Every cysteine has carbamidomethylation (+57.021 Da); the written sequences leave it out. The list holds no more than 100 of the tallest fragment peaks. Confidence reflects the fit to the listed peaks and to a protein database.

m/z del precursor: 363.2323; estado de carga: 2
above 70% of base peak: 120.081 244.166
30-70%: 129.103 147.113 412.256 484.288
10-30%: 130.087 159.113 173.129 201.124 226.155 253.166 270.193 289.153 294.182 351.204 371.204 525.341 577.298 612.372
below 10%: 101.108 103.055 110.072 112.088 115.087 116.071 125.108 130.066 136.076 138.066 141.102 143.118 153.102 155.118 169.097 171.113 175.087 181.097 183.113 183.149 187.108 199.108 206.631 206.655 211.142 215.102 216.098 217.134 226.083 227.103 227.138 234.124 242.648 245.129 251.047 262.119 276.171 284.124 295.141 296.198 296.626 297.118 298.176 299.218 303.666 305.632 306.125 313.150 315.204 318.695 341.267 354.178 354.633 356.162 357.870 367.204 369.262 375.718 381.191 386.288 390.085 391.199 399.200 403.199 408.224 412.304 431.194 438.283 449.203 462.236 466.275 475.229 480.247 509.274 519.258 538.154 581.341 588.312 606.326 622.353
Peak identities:
m/z 147.11: y_1 +K
m/z 244.17: y_2 +P
m/z 315.20: y_3 +A
m/z 412.26: y_4 +P
m/z 206.63: y_4++
m/z 525.34: y_5 +I
m/z 612.37: y_6 +S
m/z 201.12: b_2 +LS
m/z 129.10: y_1-H2O
m/z 130.09: y_1-NH3
m/z 226.16: y_2-H2O
m/z 227.14: y_2-NH3
m/z 298.18: y_3-NH3
m/z 183.11: b_2-H2O
m/z 296.20: b_3-H2O
m/z 173.13: a_2
m/z 101.11: K immonium
Ranking: {"LSIPAPK": 0.99}
Modified residues: none | Molecular formula: C34H60N8O9 | Theoretical neutral mass: 724.4483 Da | Matched intensity: 39% | Bond coverage: 6 of 6 | Neutral mass: 724.450 Da

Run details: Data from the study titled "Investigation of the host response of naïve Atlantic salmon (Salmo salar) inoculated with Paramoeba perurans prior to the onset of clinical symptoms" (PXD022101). Species: Salmo salar. Experimental condition: material: blood serum. Protease for the digest: trypsin. The instrument was Q Exactive, and the fragmentation method was HCD.